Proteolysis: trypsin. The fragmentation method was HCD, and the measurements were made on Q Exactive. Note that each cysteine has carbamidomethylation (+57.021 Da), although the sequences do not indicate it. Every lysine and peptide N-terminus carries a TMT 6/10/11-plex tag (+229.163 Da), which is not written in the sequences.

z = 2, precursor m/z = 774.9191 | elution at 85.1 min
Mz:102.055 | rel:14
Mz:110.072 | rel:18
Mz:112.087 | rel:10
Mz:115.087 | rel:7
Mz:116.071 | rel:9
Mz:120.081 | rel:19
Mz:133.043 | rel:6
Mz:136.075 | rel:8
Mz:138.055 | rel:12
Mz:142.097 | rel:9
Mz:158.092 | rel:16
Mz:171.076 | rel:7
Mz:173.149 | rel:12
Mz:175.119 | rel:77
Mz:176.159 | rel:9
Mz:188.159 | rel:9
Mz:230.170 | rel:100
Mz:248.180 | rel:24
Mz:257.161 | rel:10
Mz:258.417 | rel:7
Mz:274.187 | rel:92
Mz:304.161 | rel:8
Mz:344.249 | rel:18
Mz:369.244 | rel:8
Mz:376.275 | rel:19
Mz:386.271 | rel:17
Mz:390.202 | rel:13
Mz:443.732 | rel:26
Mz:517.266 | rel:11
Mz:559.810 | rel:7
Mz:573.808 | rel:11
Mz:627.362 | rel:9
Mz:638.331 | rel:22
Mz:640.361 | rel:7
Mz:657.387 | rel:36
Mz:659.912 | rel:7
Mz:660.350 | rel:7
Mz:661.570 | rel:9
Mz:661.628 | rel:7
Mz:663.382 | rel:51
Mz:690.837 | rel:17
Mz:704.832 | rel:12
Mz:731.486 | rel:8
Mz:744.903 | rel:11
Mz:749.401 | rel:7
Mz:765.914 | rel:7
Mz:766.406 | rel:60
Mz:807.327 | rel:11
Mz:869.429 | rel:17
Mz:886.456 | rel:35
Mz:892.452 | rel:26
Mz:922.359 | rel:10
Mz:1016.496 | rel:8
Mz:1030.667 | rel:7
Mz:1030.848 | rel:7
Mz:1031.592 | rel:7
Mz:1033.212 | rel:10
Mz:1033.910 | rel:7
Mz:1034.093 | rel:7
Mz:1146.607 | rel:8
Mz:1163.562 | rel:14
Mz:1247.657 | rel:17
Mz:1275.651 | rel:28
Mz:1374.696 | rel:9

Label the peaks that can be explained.
102.055 immonium E
112.087 immonium R-NH3
120.081 immonium F
158.092 y1-NH3
175.119 y1
230.170 whole tag
257.161 y2-NH3
274.187 y2
386.271 b1
390.202 internal FLE
443.732 b6^2+
517.266 b7^2+
573.808 b8^2+
638.331 b9^2+
640.361 b4-NH3
657.387 b4
663.382 y5
765.914 p-H2O^2+
766.406 p-NH3^2+
869.429 b6-NH3
886.456 b6
892.452 y7
1016.496 b7-NH3
1146.607 b8
1163.562 y10
1247.657 a9
1275.651 b9

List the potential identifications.
RVGDNDFLEVR
Reliability: almost certain, 99%

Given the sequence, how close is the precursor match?
The expected m/z is 774.9202, making the error -1.5 ppm.

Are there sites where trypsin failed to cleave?
1 found, after R1.

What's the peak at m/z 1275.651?
For m/z 1275.651, the assignment is b9: the first 9 residues (RVGDNDFLE), charge 1+.

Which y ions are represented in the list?
y1, y2, y5, y7 and y10.